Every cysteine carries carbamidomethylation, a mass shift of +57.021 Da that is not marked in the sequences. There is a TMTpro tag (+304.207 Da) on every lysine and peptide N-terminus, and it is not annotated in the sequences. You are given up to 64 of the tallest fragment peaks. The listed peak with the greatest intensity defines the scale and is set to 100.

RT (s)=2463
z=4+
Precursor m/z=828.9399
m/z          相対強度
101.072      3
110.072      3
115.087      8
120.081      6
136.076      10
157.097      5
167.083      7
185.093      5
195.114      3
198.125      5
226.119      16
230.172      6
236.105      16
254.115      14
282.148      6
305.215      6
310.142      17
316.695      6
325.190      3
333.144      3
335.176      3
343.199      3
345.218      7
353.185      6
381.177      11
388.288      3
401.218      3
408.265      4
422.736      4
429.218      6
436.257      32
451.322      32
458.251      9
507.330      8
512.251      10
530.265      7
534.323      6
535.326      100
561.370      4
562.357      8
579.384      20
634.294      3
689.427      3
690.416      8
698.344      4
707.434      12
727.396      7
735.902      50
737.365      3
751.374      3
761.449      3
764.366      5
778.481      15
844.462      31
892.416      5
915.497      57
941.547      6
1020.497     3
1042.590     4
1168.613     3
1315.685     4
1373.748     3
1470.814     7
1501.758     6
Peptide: MVPPDAPSSVSTGSPQPPSFTYAQQK
Posterior probability: 90%
Modified residues: only the fixed ones | Elemental formula: C135[13C]14H232N32[15N]4O46S | Intensity explained: 78% | Backbone bonds with an ion: 12 of 25 | Taxon: Mus musculus | Neutral mass: 3311.730 Da | Order taken from the database: P3-D5, P7-Q16, P18-F20
Peak labels:
- 101.072: Q immonium
- 120.081: F immonium
- 136.076: Y immonium
- 157.097: internal-PS-CO
- 167.083: internal-PS-H2O
- 185.093: internal-PS
- 195.114: internal-PP
- 198.125: internal-PQ-CO
- 226.119: internal-PQ
- 282.148: internal-PPS
- 305.215: tag ion
- 310.142: internal-PPD
- 333.144: internal-STGS
- 381.177: internal-PPDA
- 408.265: a1
- 429.218: internal-PPSF
- 436.257: b1
- 451.322: y1
- 507.330: a2
- 530.265: internal-PPSFT
- 535.326: b2
- 561.370: y2-H2O
- 562.357: y2-NH3
- 579.384: y2
- 689.427: y3-H2O
- 690.416: y3-NH3
- 707.434: y3
- 727.396: y10-NH3++
- 735.902: y10++
- 761.449: y4-NH3
- 778.481: y4
- 844.462: b5
- 915.497: b6
- 941.547: y5
- 1042.590: y6
- 1168.613: b9-H2O
- 1373.748: y9
- 1470.814: y10

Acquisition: This sample is of Mus musculus origin. Protease used: trypsin. Note that the instrument was Orbitrap Fusion Lumos.